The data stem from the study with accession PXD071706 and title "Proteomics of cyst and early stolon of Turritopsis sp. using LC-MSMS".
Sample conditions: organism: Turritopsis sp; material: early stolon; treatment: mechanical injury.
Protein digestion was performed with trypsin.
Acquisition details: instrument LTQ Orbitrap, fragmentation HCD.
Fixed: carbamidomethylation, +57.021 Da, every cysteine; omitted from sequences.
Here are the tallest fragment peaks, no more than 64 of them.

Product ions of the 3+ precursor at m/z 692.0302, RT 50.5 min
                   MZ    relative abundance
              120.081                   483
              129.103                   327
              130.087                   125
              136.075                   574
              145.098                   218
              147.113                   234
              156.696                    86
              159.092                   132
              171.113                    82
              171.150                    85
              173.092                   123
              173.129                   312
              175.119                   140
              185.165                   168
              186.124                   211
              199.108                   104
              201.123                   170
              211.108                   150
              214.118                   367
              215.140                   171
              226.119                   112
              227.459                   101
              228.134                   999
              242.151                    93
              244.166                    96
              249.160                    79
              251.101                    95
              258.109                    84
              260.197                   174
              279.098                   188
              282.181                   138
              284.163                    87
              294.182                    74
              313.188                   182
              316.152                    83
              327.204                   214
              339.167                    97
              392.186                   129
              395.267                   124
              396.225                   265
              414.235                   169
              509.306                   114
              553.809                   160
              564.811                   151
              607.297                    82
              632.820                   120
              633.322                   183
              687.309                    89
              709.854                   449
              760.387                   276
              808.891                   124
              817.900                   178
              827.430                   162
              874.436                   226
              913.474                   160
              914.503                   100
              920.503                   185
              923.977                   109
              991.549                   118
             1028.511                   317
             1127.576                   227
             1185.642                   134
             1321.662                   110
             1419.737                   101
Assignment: LNVIDTPGHVDFTVEVYR (0.99)
Mods: none
Elemental formula: C94H144N24O29
Calculated monoisotopic mass: 2073.0531 Da
Mass error: +7.5 ppm
Matched intensity: 55%
Backbone bonds with an ion: 11 of 17
Precursor neutral mass: 2073.069 Da
Residues the ladder does not order: L1-N2, F12-Y17
Assignments: immonium F (120.081) | immonium Y (136.075) | internal TP-CO (171.113) | internal TV-CO (173.129) | y1 (175.119) | internal NV-CO (186.124) | internal TP (199.108) | internal TV (201.123) | b2-NH3 (211.108) | internal NV (214.118) | b2 (228.134) | b3 (327.204) | internal EVY (392.186) | y10^2 (632.820) | y10^2 iso1 (633.322) | y12^2 (709.854) | y13^2 (760.387) | y14-H2O^2 (808.891) | y14^2 (817.900) | y15^2 (874.436) | y7 (913.474) | y16^2 (923.977) | y8 (1028.511) | y9 (1127.576) | y11 (1321.662)